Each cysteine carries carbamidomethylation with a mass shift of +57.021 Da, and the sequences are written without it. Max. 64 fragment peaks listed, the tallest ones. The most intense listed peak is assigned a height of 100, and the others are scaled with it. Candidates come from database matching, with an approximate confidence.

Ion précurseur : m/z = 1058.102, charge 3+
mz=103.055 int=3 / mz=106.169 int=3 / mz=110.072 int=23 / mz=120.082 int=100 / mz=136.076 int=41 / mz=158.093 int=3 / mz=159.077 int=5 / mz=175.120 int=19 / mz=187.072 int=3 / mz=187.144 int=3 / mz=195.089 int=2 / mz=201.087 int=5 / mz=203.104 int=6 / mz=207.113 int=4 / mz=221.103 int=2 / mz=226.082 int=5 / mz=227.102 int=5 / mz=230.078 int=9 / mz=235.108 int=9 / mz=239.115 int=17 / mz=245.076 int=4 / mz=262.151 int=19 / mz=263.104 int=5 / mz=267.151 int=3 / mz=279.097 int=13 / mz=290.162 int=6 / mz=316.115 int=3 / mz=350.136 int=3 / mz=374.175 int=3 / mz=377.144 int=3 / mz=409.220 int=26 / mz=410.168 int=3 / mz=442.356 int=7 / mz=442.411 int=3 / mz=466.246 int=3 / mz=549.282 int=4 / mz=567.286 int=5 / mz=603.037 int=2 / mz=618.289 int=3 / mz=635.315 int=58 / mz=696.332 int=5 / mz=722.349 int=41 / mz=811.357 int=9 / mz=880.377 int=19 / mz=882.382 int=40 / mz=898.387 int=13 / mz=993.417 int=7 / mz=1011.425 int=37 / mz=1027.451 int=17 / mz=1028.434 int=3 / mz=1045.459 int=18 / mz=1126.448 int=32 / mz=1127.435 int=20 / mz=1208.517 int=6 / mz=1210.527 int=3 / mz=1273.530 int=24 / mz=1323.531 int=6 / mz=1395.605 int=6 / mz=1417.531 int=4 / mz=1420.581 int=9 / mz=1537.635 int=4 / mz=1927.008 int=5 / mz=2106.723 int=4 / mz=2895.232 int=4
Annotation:
175.120 → y1 +R
262.151 → y2 +S
409.220 → y3 +F
635.315 → y5 +PE
722.349 → y6 +S
882.382 → y7 +C
1011.425 → y8 +E
1126.448 → y9 +D
1273.530 → y10 +F
1420.581 → y11 +F
239.115 → b2 +HT
466.246 → b4 +IN
567.286 → b5 +T
696.332 → b6 +E
811.357 → b7 +D
898.387 → b8 +S
1045.459 → b9 +F
1208.517 → b10 +Y
1323.531 → b11 +D
158.093 → y1-NH3
618.289 → y5-NH3
993.417 → y8-H2O
221.103 → b2-H2O
549.282 → b5-H2O
880.377 → b8-H2O
1027.451 → b9-H2O
1028.434 → b9-NH3
159.077 → int. DA-CO
187.072 → int. DA
201.087 → int. AE
207.113 → int. SF-CO
227.102 → int. PE
230.078 → int. ND
235.108 → int. SF
245.076 → int. ED
263.104 → int. DF
279.097 → int. YD
316.115 → int. DAE
350.136 → int. DSF
374.175 → int. PEF
377.144 → int. NDF
410.168 → int. DFF
110.072 → imm. H
120.082 → imm. F
136.076 → imm. Y
Likeliest peptide: HTINTEDSFYDAENDFFDECSPEFSR (confident)
Modifications: only the fixed ones
Chemical formula: C137H186N34O52S
Theoretical neutral mass: 3171.2676 Da
Share of listed intensity explained: 88%
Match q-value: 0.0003
Measured neutral mass: 3171.284 Da
Order taken from the database: H1-T2, I3-N4, A12-D15, P22-E23

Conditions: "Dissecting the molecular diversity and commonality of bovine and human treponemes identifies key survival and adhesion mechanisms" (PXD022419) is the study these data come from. Sample details: material: cell pellet. The proteins underwent trypsin digestion. Recorded on Q Exactive.